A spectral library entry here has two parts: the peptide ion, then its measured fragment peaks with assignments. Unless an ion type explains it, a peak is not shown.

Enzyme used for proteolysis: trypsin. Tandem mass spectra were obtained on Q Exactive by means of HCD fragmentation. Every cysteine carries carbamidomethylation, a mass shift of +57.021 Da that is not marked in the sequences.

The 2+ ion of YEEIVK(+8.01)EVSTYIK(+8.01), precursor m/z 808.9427
102.0553 12 imm. E
136.0761 100 imm. Y
137.1167 47 y1-H2O
155.1272 41 y1
265.1182 45 a2
268.2111 29 y2
293.1138 75 b2
422.1573 71 b3
718.4194 9 y6
847.4634 16 y7
983.5618 30 y8
1082.6246 16 y9
Reliability: confident, 99%

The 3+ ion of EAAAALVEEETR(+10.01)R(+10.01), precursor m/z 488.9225
102.0556 35 a1
173.0929 29 a2
183.0766 23 b2-H2O
185.1279 100 y1
254.1140 21 b3-H2O
325.1511 22 b4-H2O
420.2082 17 y6 2+
469.7469 31 y7 2+
526.2876 61 y8 2+
561.8060 91 y9 2+
597.3257 42 y10 2+
632.8427 35 y11 2+
Reliability: fairly confident, 90%